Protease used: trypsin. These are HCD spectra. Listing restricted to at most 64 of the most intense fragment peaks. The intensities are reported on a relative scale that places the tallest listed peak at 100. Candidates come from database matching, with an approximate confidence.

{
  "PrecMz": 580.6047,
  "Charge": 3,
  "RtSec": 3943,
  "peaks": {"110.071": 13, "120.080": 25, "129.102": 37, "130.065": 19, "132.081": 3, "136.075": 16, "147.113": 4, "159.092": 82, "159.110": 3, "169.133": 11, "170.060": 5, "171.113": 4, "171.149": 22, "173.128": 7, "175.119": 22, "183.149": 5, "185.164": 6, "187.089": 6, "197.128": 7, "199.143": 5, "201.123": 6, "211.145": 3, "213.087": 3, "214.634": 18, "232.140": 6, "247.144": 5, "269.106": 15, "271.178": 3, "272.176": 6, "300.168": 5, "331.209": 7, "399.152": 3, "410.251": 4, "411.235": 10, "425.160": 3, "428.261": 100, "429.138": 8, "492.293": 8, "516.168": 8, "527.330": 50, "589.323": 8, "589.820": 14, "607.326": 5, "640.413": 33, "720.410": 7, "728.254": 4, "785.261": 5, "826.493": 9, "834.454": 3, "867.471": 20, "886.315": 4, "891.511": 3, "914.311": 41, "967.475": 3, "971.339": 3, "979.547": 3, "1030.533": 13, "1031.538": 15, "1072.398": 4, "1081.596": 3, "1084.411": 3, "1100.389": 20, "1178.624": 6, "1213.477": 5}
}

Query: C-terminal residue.
R = arginine.

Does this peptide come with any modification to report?
Yes, as follows: carbamidomethylation on C3.

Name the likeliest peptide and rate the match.
MHC(cam)SPDGEWLVPVGR
Confidence in the match: 0.99
Alternatives: none close

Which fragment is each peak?
175.119 -> y1; 232.140 -> y2; 331.209 -> y3; 428.261 -> y4; 214.634 -> y4^2; 527.330 -> y5; 640.413 -> y6; 826.493 -> y7; 269.106 -> b2; 429.138 -> b3; 516.168 -> b4; 728.254 -> b6; 914.311 -> b8; 1100.389 -> b9; 1213.477 -> b10; 410.251 -> y4-18; 411.235 -> y4-17; 886.315 -> a8; 1072.398 -> a9; 169.133 -> VP-28 internal; 197.128 -> VP internal; 213.087 -> PD internal; 272.176 -> WL-28 internal; 300.168 -> WL internal; 399.152 -> PDGE internal; 110.071 -> immonium H; 159.092 -> immonium W

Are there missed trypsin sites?
No.

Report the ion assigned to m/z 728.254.
The peak at m/z 728.254 is assigned to b6, which represents the first 6 residues (MHCSPD), charge 1+.